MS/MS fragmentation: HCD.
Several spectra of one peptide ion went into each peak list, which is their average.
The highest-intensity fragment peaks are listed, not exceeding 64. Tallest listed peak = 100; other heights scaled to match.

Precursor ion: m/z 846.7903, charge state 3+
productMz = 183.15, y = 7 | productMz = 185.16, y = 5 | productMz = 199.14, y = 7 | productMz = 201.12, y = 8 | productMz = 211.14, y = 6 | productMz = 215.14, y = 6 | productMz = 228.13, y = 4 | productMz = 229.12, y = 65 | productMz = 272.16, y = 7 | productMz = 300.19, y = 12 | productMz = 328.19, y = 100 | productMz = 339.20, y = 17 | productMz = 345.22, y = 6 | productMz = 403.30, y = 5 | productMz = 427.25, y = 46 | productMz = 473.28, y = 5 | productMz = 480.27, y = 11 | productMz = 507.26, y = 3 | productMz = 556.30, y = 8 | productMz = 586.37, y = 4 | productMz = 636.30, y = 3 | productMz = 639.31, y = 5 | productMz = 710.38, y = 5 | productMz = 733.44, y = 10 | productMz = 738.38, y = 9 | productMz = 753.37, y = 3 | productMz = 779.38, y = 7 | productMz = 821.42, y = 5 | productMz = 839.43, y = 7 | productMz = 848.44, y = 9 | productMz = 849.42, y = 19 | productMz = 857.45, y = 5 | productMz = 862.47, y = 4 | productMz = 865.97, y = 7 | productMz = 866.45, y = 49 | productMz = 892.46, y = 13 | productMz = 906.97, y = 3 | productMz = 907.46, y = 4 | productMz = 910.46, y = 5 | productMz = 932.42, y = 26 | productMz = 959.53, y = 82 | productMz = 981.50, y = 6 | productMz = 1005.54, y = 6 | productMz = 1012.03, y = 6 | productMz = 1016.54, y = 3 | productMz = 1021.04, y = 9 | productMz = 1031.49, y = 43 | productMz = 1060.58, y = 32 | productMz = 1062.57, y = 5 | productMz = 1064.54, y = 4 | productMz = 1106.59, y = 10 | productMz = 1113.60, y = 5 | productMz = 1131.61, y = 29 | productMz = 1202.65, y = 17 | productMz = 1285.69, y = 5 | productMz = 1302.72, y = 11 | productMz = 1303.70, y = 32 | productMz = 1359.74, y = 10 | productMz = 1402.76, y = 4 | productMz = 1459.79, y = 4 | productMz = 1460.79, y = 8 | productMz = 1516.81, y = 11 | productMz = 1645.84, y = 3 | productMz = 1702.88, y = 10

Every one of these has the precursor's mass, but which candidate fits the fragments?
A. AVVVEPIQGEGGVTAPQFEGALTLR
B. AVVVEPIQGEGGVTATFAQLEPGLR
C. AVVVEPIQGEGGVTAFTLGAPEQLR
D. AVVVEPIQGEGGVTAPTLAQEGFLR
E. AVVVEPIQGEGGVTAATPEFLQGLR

E
b and y ions matched to peaks: 9 for A, 10 for B, 9 for C, 9 for D and 17 for E.

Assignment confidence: 0.99
Explained peaks: internal-PI-CO at 183.15; internal-VV at 199.14; internal-VT at 201.12; internal-PI at 211.14; internal-VE at 229.12; internal-VTA at 272.16; internal-VVE at 328.19; internal-PIQ at 339.20; y3 at 345.22; internal-VVVE at 427.25; y4 at 473.28; y8++ at 480.27; y5 at 586.37; y6 at 733.44; y7 at 862.47; y18-H2O++ at 906.97; y18-NH3++ at 907.46; y8 at 959.53; y20-H2O++ at 1012.03; y20++ at 1021.04; y9 at 1060.58; y10-H2O at 1113.60; y10 at 1131.61; y11 at 1202.65; y12-H2O at 1285.69; y12 at 1303.70; y13 at 1402.76; y14 at 1459.79; y15 at 1516.81; y16 at 1645.84; y17 at 1702.88